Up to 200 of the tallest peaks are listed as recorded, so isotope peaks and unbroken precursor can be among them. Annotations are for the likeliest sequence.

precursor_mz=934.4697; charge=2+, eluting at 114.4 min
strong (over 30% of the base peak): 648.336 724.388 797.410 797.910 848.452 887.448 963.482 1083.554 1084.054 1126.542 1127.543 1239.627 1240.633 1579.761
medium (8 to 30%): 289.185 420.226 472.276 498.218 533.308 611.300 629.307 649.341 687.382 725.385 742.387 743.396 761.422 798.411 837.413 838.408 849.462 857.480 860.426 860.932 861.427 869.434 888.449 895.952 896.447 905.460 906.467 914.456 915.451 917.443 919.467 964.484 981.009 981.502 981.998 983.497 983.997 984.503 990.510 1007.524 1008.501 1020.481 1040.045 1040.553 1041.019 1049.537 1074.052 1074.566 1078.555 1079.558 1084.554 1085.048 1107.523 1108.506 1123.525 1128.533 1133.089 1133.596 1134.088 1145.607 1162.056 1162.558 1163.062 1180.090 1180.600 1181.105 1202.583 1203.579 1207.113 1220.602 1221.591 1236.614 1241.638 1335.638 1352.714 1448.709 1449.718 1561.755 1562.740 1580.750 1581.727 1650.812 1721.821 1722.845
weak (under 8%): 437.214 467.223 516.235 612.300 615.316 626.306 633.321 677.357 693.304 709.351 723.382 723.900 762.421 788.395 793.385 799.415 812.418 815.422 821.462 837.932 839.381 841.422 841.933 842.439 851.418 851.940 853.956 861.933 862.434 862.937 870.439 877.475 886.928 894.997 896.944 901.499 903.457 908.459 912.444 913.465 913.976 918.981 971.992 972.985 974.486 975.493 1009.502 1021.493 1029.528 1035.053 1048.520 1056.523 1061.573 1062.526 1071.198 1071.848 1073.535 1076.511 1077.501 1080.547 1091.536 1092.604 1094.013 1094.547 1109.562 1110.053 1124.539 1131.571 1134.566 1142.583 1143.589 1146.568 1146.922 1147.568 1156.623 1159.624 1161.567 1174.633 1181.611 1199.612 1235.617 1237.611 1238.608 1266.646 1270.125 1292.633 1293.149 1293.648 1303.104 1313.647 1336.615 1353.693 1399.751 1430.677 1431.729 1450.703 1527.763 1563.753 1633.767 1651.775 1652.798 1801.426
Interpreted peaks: 289.19 is y(3), 420.23 is y(4), 533.31 is y(5), 648.34 is y(6), 761.42 is y(7), 848.45 is y(8), 963.48 is y(9), 1126.54 is y(10), 1239.63 is y(11), 1352.71 is y(12), 841.42 is y(15)^2, 516.24 is b(5), 629.31 is b(6), 742.39 is b(7), 905.46 is b(8), 1020.48 is b(9), 1107.52 is b(10), 1220.60 is b(11), 1335.64 is b(12), 1448.71 is b(13), 1579.76 is b(14), 1650.81 is b(15), 1721.82 is b(16), 498.22 is b(5)-18, 611.30 is b(6)-18, 724.39 is b(7)-18, 887.45 is b(8)-18, 1202.58 is b(11)-18, 1430.68 is b(13)-18, 1561.76 is b(14)-18, 1633.77 is b(15)-17, 612.30 is b(6)-18 13C, 649.34 is y(6) 13C, 725.39 is b(7)-18 13C, 743.40 is b(7) 13C, 762.42 is y(7) 13C, 849.46 is y(8) 13C, 888.45 is b(8)-18 13C, 906.47 is b(8) 13C, 964.48 is y(9) 13C, 1021.49 is b(9) 13C, 1127.54 is y(10) 13C, 1203.58 is b(11)-18 13C, 1240.63 is y(11) 13C, 1241.64 is y(11) 13C2, 1449.72 is b(13) 13C
Call: SVAEQ[Deamidated]ILYDSLDLMAAK
Probability correct: 0.95
Modifications: deamidation on Q5; Formula: C82H134N18O29S; Mass error: -1.9 ppm; Cleavages seen: 13 of 16; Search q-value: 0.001; Neutral mass: 1866.925 Da; Residues whose order the peaks leave open: S1-V2, A3-Q5

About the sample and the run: Digestion: trypsin. Fragmentation: CID; instrument: LTQ Orbitrap Velos.